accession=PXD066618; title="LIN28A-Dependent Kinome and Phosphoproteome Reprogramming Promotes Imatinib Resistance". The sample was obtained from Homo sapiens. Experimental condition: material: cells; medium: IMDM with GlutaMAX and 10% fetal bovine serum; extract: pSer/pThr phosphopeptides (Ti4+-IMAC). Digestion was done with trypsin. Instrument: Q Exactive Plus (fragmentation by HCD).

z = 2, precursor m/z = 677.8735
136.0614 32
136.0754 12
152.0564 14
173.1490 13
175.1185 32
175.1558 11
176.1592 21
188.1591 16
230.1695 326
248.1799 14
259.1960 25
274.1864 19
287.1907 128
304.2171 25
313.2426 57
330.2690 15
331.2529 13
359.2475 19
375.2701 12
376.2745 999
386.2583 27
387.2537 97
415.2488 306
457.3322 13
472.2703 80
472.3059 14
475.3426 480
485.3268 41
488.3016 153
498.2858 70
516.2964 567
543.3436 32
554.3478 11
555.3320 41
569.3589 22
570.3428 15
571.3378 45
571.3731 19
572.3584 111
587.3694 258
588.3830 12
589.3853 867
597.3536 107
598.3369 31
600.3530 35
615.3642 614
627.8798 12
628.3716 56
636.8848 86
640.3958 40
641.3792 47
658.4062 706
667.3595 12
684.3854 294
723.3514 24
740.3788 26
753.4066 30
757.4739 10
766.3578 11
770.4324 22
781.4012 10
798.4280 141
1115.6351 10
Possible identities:
- (+229.16)-GQTVC(+47.98)NVK(+229.16) (0.90)
Mass error: -0.3 ppm | Matched intensity: 71% | Bonds covered: 7 of 7 | Stretches of unproven order: none
What each peak is:
m/z 230.1695: intact tag
m/z 259.1960: a1
m/z 287.1907: b1
m/z 359.2475: y1-NH3
m/z 376.2745: y1
m/z 387.2537: a2
m/z 415.2488: b2
m/z 457.3322: y2-H2O
m/z 475.3426: y2
m/z 488.3016: a3
m/z 498.2858: b3-H2O
m/z 516.2964: b3
m/z 571.3731: y3-H2O
m/z 572.3584: y3-NH3
m/z 587.3694: a4
m/z 589.3853: y3
m/z 597.3536: b4-H2O
m/z 598.3369: b4-NH3
m/z 615.3642: b4
m/z 723.3514: y4-NH3
m/z 740.3788: y4
m/z 766.3578: b5